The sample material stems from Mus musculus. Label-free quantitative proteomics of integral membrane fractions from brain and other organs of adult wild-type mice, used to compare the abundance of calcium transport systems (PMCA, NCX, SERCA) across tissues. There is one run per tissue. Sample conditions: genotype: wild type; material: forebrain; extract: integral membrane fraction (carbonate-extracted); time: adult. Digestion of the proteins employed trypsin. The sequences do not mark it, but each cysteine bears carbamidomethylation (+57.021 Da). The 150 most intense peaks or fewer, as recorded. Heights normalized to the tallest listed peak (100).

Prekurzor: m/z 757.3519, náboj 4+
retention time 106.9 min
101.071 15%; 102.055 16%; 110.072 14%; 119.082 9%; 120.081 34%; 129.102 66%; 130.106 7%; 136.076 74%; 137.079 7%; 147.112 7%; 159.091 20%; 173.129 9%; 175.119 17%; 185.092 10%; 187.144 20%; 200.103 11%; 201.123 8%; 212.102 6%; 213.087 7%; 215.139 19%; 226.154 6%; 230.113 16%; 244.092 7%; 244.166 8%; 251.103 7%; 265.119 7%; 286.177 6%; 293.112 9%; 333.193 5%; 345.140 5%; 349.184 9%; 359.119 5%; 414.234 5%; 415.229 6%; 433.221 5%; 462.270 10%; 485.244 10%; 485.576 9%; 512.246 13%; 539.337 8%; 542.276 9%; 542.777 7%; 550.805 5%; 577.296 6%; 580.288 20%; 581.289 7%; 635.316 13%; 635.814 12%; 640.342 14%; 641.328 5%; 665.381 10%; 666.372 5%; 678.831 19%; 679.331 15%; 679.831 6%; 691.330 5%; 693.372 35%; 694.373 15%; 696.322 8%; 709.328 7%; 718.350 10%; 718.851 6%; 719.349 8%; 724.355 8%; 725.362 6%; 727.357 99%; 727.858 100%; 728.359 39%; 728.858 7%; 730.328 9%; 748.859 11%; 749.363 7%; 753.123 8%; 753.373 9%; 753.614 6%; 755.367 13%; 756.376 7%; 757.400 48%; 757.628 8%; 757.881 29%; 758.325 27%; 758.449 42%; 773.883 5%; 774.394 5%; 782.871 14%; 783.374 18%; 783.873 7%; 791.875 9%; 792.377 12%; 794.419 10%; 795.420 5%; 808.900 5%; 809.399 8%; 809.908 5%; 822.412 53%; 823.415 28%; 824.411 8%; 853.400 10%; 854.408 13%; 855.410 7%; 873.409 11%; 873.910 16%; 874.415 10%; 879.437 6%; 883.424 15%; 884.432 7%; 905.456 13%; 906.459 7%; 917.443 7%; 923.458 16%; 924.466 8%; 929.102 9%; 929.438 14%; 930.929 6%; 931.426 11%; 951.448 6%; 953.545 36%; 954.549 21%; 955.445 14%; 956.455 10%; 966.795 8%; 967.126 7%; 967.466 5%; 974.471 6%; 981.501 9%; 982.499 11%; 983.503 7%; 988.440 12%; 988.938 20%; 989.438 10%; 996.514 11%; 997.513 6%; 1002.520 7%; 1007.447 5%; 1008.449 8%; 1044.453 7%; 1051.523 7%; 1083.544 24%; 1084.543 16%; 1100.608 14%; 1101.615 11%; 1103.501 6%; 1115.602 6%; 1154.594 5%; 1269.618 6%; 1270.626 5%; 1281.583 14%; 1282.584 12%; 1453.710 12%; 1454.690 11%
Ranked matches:
1. FREFLETQDDYEPSWSLQDKYSSR	99%
Modifications: none
Formula: C135H192N34O46
Matched intensity: 61%
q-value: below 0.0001
Source protein: ADP-ribosylation factor GTPase-activating protein 1 (Arfgap1, Q9EPJ9)
Protein positions: 83-106
Neutral mass: 3025.378 Da
Order not shown by the fragments: F1-E3
Identified fragments: 101.071 = immonium Q | 102.055 = immonium E | 120.081 = immonium F | 136.076 = immonium Y | 137.079 = immonium Y 13C | 159.091 = immonium W | 173.129 = internal SL-CO | 175.119 = y1 | 185.092 = internal PS | 201.123 = internal SL | 212.102 = internal TQ-H2O | 230.113 = internal TQ | 244.092 = internal QD | 251.103 = internal YS | 265.119 = internal YE-CO | 293.112 = internal YE | 345.140 = internal TQD | 349.184 = y3 | 359.119 = internal QDD | 433.221 = b3 | 485.244 = y12^3+ | 485.576 = y12^3+ 13C | 512.246 = y4 | 542.276 = y9^2+ | 542.777 = y9^2+ 13C | 580.288 = b4 | 581.289 = b4 13C | 635.316 = y10^2+ | 635.814 = y10^2+ 13C | 640.342 = y5 | 665.381 = a5 | 678.831 = y11^2+ | 679.331 = y11^2+ 13C | 679.831 = y11^2+ 13C2 | 693.372 = b5 | 694.373 = b5 13C | 718.350 = y12-H2O^2+ | 718.851 = y12-H2O^2+ 13C | 719.349 = y12-H2O^2+ 13C2 | 727.357 = y12^2+ | 727.858 = y12^2+ 13C | 728.359 = y12^2+ 13C2 | 728.858 = y12^2+ 13C3 | 755.367 = y6 | 756.376 = y6 13C | 782.871 = y13-H2O^2+ | 783.374 = y13-NH3^2+ | 783.873 = y13-NH3^2+ 13C | 791.875 = y13^2+ | 792.377 = y13^2+ 13C | 794.419 = a6 | 795.420 = a6 13C | 822.412 = b6 | 823.415 = b6 13C | 824.411 = b6 13C2 | 873.409 = y14^2+ | 873.910 = y14^2+ 13C | 874.415 = y14^2+ 13C2 | 883.424 = y7 | 884.432 = y7 13C | 905.456 = b7-H2O | 906.459 = b7-H2O 13C | 923.458 = b7 | 924.466 = b7 13C | 930.929 = y15^2+ | 931.426 = y15^2+ 13C | 988.440 = y16^2+ | 988.938 = y16^2+ 13C | 989.438 = y16^2+ 13C2 | 996.514 = y8 | 997.513 = y8 13C | 1051.523 = b8 | 1083.544 = y9 | 1084.543 = y9 13C | 1269.618 = y10 | 1270.626 = y10 13C | 1281.583 = b10 | 1282.584 = b10 13C | 1453.710 = y12
Probable second peptide in the scan: KLLEAHEEQNSEAYTEAVKEFDSISR, 4+, precursor 756.62. Ions: 462.270 = y4 | 577.296 = y5 | 853.400 = y7 | 981.501 = y8